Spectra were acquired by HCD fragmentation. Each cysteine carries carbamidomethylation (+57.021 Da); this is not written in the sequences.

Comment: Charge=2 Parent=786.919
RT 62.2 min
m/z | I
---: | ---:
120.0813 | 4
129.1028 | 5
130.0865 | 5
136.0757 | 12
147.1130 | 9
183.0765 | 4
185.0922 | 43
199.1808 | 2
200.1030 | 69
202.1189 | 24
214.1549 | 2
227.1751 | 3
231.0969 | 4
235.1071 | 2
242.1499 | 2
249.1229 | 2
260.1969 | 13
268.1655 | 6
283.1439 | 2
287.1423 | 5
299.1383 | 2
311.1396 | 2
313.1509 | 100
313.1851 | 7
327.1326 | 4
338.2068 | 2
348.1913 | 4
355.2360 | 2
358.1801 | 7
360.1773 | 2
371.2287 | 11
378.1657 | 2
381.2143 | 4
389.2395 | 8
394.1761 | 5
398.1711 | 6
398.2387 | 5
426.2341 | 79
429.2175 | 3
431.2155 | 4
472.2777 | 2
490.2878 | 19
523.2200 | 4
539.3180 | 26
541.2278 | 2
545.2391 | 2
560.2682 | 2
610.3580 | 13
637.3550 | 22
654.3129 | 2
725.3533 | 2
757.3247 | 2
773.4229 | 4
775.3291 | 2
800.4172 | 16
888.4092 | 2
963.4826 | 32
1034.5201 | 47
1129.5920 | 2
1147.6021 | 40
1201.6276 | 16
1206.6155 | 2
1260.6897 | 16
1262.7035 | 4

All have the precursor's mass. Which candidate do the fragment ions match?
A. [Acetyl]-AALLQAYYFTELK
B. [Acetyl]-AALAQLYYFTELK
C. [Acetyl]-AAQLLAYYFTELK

The answer is C, [Acetyl]-AAQLLAYYFTELK. b and y ions matched in the spectrum: 12 for A, 10 for B and 16 for C.

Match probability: 99%
Peak labels:
120.0813  imm. F
129.1028  y1-H2O
130.0865  y1-NH3
136.0757  imm. Y
147.1130  y1
185.0922  b2
199.1808  int. LL-CO
200.1030  int. AQ
214.1549  int. QL-CO
227.1751  int. LL
231.0969  int. TE
235.1071  int. AY
242.1499  int. QL
249.1229  int. FT
260.1969  y2
283.1439  int. YF-CO
299.1383  int. YY-CO
311.1396  int. YF
313.1509  b3
313.1851  int. AQL
327.1326  int. YY
348.1913  int. LAY
355.2360  int. QLL
371.2287  y3-H2O
378.1657  int. FTE
389.2395  y3
398.1711  int. AYY
398.2387  a4
426.2341  b4
472.2777  y4-H2O
490.2878  y4
539.3180  b5
541.2278  int. YFTE
545.2391  int. AYYF
610.3580  b6
637.3550  y5
773.4229  b7
800.4172  y6
963.4826  y7
1034.5201  y8
1129.5920  y9-H2O
1147.6021  y9
1260.6897  y10